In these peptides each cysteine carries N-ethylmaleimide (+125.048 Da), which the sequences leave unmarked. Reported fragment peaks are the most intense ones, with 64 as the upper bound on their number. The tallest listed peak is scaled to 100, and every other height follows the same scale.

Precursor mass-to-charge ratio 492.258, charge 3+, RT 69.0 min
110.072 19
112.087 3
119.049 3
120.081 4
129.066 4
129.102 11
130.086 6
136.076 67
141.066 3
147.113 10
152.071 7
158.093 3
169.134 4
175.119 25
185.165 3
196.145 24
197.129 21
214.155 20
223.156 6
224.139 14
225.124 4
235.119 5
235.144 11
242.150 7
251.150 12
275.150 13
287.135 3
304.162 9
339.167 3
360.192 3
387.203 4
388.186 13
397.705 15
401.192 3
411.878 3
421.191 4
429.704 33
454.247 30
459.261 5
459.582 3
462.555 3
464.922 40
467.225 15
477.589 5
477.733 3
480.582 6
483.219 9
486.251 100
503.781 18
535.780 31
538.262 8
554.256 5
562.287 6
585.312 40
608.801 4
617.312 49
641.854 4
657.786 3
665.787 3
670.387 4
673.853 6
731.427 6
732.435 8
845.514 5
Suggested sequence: QLYVLGHDAM[Oxidation]RR
Match confidence: 99%
Other candidates: none
PTMs: oxidation on M10
Elemental formula: C63H103N21O18S
Share of listed intensity explained: 65%
Bond coverage: 8 of 11
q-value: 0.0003
Protein match: E1 ubiquitin-activating enzyme (Uba1, Q8T0L3)
Taxon: Drosophila melanogaster
Measured neutral mass: 1473.752 Da
Order not fixed by the main ion series: H7-D8, A9-R11
Fragment ions: imm(H) 110.072; imm(R-NH3) 112.087; imm(Y) 136.076; y1-NH3 158.093; y1 175.119; a2 214.155; b2-H2O 224.139; b2-NH3 225.124; b2 242.150; y4++ 275.150; b3-H2O 387.203; b3-NH3 388.186; y7-CH4SO++ 397.705; y6++ 401.192; y10+++ 411.878; y7-NH3++ 421.191; y7++ 429.704; y8-CH4SO++ 454.247; y8-NH3++ 477.733; y8++ 486.251; y9-CH4SO++ 503.781; y9++ 535.780; y10-CH4SO++ 585.312; y10-NH3++ 608.801; y10++ 617.312; y11-CH4SO++ 641.854; y11++ 673.853

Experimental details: The sample was obtained from Drosophila melanogaster. The sample: strain: S2R+; material: cells; genotype: control knockdown (lacZ dsRNA). The sample was digested using trypsin. Precursors were fragmented using HCD; instrument: Q Exactive Plus.